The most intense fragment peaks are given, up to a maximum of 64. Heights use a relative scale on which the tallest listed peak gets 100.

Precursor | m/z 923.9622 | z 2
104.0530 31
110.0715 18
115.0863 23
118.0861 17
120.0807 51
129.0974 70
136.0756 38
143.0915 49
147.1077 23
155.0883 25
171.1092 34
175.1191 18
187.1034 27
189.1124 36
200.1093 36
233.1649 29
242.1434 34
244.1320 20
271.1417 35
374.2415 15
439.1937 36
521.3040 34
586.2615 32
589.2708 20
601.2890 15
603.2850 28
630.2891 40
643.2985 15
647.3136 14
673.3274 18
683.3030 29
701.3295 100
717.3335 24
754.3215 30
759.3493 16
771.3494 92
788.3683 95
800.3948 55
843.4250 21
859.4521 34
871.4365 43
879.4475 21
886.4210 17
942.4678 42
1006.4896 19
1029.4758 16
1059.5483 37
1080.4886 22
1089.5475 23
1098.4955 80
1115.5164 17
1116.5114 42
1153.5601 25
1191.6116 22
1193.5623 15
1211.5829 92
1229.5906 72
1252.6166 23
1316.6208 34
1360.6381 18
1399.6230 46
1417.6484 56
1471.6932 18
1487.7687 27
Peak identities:
* 118.0861 = y1
* 1059.5483 = y12
* 271.1417 = b4
* 603.2850 = b7
* 717.3335 = b8
* 788.3683 = b9
* 1029.4758 = b12
* 1116.5114 = b13
* 1229.5906 = b14
* 1360.6381 = b15
* 1417.6484 = b16
* 439.1937 = b6-NH3
* 586.2615 = b7-NH3
* 771.3494 = b9-NH3
* 1098.4955 = b13-H2O
* 1211.5829 = b14-H2O
* 1399.6230 = b16-H2O
* 104.0530 = M immonium
* 120.0807 = F immonium
Putative peptide: GAAAANFNAPGSSLMGAVAAV (prob. 99%)
Modified residues: none
Formula: C79H127N23O26S
Theoretical neutral mass: 1845.9043 Da
Share of listed intensity explained: 41%
Cleavages seen: 10 of 20
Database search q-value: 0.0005
Neutral mass: 1845.910 Da
Termini: one end was not made by the enzyme
Stretches of unproven order: G1-A4, A5-F7, P10-S12, A17-A20

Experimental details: Protease: trypsin.